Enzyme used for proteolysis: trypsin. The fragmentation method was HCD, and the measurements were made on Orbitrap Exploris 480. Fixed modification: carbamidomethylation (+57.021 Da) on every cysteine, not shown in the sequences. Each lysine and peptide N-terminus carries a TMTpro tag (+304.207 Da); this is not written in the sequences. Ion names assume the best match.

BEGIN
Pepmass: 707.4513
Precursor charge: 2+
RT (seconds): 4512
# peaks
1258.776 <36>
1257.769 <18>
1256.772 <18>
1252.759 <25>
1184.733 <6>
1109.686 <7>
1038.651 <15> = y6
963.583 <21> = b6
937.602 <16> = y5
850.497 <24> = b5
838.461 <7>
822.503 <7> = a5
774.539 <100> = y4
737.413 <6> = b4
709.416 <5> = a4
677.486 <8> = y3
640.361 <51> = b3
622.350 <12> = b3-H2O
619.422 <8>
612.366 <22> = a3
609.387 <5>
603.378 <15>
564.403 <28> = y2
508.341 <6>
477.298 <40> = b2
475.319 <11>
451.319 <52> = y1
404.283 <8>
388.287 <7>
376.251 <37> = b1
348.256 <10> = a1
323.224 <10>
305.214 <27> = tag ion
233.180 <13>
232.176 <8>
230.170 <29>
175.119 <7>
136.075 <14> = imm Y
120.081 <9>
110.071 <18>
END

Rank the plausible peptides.
ATYPLLK, probability 99%